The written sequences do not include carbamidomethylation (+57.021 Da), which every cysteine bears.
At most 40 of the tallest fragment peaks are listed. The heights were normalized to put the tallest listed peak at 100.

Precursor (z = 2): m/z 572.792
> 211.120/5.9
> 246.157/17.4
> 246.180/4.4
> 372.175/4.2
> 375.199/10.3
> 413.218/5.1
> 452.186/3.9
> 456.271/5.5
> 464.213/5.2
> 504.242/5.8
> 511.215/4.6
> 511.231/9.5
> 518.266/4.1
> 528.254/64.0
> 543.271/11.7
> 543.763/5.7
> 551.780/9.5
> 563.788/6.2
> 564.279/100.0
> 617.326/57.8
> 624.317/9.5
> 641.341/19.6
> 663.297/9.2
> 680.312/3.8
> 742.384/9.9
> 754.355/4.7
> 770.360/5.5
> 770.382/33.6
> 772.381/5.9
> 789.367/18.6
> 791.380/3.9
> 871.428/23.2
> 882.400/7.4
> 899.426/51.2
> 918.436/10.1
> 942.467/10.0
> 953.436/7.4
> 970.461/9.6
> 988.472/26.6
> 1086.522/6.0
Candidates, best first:
#1 RAQGDLEEAR [very high, 99%]
Monoisotopic mass: 1143.5632 Da | Explained intensity: 79% | Cleavages seen: 6 of 9 | Residues whose order the peaks leave open: A2-D5
Marked peaks: 246.157 [y2], 375.199 [y3], 504.242 [y4], 617.326 [y5], 988.472 [y9], 528.254 [b5], 641.341 [b6], 770.382 [b7], 899.426 [b8], 970.461 [b9], 211.120 [b2-NH3], 511.231 [b5-NH3], 624.317 [b6-NH3], 882.400 [b8-NH3], 953.436 [b9-NH3], 742.384 [a7], 871.428 [a8], 942.467 [a9], 563.788 [prec-H2O++], 564.279 [prec-NH3++], 372.175 [LEE internal]

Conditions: This sample is of Adineta vaga origin. Experimental condition: material: whole animal soluble protein extract. For digestion, trypsin was used. Mass spectrometer used: timsTOF Pro.